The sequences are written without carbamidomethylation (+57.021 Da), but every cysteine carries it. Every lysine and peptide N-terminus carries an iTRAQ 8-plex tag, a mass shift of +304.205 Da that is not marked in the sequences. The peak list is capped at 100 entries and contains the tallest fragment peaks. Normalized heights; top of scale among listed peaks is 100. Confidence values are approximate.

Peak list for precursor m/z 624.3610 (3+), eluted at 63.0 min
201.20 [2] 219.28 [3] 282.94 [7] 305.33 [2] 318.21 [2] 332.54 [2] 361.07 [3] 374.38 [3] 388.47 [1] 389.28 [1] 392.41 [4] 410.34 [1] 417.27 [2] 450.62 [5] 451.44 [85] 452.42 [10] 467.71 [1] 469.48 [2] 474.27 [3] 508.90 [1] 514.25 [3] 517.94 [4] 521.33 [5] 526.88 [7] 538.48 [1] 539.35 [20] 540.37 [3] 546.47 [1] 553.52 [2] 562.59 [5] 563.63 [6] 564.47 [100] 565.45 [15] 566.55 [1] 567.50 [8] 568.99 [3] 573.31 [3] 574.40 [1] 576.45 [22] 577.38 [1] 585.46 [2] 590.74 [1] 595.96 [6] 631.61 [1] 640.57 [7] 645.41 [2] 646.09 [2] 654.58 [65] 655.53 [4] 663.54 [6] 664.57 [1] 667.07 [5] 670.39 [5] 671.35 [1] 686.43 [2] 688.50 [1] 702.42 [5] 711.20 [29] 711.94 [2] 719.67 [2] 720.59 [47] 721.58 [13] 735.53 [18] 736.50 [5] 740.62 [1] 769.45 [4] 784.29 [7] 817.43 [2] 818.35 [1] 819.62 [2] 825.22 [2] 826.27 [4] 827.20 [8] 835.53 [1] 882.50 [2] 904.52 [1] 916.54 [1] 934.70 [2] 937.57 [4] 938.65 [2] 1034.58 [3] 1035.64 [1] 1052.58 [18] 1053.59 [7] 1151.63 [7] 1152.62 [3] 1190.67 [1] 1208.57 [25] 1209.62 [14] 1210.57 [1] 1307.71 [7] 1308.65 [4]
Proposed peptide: SFPVN(+0.98)SDVGVLK
Estimated confidence: probable
Chemical formula: C71[13C]14H139N19[15N]2O25 | Bonds covered: 9 of 11
Peak annotations: 564.47 is y2; 451.44 is y1; 654.58 is b10²⁺; 720.59 is y4; 711.20 is b11²⁺; 1208.57 is b9; 576.45 is b8²⁺; 539.35 is b2; 735.53 is b4; 1052.58 is b7; 565.45 is y2 iso1; 1209.62 is b9 iso1; 721.58 is y4 iso1; 452.42 is y1 iso1; 567.50 is b8-H2O²⁺; 1151.63 is b8; 526.88 is b7²⁺; 1307.71 is b10; 1053.59 is b7 iso1; 282.94 is y2²⁺; 595.96 is b9-H2O²⁺; 663.54 is y3; 667.07 is y10²⁺; 736.50 is b4 iso1; 521.33 is b2-H2O; 392.41 is b1; 1308.65 is b10 iso1; 937.57 is b6; 517.94 is b7-H2O²⁺; 1152.62 is b8 iso1; 1034.58 is b7-H2O; 568.99 is y8²⁺; 540.37 is b2 iso1; 938.65 is b6 iso1; 664.57 is y3 iso1; 1035.64 is b7-H2O iso1

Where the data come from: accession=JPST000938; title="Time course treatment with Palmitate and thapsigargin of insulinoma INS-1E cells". Taxonomy: Rattus rattus. Sample conditions: material: INS-1E insulinoma cells; strain: INS-1E. Protease used: trypsin. How were the spectra acquired? On LTQ Orbitrap Velos, using CID. Fragment tolerance: 0.5 m/z.